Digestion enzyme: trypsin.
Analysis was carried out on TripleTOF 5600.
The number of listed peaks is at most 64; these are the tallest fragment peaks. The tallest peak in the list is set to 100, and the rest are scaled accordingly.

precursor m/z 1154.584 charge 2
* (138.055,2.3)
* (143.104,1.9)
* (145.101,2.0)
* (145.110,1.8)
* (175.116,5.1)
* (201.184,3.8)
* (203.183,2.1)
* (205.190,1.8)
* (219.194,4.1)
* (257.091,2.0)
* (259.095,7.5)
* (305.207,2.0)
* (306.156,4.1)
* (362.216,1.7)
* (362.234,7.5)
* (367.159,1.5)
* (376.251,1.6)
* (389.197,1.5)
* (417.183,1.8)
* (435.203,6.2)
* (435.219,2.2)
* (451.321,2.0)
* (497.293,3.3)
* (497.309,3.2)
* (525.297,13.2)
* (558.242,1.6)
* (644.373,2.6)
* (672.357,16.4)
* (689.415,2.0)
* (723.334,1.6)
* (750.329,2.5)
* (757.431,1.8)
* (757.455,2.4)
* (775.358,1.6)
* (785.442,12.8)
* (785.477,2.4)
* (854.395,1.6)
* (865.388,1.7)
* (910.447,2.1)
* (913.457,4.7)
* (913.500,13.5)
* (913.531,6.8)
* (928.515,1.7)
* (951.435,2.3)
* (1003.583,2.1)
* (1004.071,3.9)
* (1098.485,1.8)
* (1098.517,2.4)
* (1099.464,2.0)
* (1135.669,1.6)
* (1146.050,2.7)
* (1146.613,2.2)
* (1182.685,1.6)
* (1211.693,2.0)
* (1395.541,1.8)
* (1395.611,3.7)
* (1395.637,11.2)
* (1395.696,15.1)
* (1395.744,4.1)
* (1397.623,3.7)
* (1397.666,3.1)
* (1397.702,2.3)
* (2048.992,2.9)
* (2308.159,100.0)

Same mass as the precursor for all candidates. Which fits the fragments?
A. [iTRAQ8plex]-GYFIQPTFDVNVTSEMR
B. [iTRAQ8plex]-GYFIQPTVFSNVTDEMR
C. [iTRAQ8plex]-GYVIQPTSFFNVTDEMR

Which one? B, [iTRAQ8plex]-GYFIQPTVFSNVTDEMR. The b and y ion matches total 9 for A, 11 for B and 5 for C.

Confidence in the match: 99%
Peak assignments: 175.116 [y1] | 306.156 [y2] | 435.203 [y3] | 750.329 [y6] | 951.435 [y8] | 1098.485 [y9] | 1395.637 [y12] | 362.234 [b1] | 525.297 [b2] | 672.357 [b3] | 785.442 [b4] | 913.500 [b5] | 417.183 [y3-H2O] | 497.309 [a2] | 644.373 [a3] | 1146.050 [precursor-NH3 2+] | 435.219 [internal TVFS]